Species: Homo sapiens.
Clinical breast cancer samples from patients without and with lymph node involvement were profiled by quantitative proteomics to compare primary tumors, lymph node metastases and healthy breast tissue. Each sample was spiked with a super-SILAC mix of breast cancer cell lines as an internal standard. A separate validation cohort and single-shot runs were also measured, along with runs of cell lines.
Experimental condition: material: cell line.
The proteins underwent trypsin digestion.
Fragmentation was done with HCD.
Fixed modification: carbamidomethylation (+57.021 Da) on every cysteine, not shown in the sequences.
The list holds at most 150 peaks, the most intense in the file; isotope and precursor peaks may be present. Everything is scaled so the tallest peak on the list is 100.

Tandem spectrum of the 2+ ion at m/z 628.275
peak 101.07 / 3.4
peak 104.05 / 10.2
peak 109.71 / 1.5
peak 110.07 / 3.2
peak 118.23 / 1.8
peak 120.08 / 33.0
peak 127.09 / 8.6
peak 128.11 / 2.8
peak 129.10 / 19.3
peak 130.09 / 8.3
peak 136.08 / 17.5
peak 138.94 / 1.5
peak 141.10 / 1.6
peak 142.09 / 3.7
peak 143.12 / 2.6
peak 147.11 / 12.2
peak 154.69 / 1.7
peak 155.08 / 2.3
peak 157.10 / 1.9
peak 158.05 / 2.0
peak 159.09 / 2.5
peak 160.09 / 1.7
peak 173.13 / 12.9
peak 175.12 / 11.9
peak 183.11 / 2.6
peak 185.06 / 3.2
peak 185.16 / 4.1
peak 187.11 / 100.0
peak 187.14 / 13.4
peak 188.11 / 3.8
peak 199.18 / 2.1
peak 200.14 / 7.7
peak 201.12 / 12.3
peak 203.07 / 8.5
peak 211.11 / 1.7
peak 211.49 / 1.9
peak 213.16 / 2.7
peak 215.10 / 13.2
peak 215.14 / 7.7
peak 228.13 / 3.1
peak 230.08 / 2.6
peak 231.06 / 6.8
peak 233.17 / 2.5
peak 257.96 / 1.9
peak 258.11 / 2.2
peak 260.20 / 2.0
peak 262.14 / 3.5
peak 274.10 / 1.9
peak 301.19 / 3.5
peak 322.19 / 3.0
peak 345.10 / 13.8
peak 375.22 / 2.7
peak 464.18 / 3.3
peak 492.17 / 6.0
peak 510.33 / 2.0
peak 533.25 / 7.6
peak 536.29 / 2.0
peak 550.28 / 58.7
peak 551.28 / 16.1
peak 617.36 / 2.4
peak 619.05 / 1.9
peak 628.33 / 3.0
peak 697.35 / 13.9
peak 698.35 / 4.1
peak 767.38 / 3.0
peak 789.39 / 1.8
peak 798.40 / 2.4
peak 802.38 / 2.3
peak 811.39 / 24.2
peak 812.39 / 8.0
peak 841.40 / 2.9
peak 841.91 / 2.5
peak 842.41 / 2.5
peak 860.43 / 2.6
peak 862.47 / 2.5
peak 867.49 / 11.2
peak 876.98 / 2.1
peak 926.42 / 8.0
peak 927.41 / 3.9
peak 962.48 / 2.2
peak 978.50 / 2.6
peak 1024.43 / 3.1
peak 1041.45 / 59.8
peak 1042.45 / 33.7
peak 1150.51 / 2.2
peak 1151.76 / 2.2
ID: DVN(+0.98)DNFPMFR
Certainty: almost certain, 99%
Modified residues: deamidation on N3; Molecular formula: C55H78N14O18S; Calculated mass: 1254.5339 Da; Share of listed intensity explained: 63%; Protein match: Desmoglein-3 (DSG3, P32926); Protein's organism: Homo sapiens; Order not shown by the fragments: D1-V2, P7-M8
Identified fragments:
104.05,Imm-M
120.08,Imm-F
175.12,y1
187.11,a2
188.11,a2 13C
203.07,int(N(+0.98)D-28)
215.10,b2
230.08,int(DN)
231.06,int(N(+0.98)D)
322.19,y2
345.10,int(N(+0.98)DN)
492.17,int(N(+0.98)DNF)
533.25,y4-17
550.28,y4
551.28,y4 13C
697.35,y5
698.35,y5 13C
811.39,y6
812.39,y6 13C
926.42,y7
1024.43,y8-17
1041.45,y8
1042.45,y8 13C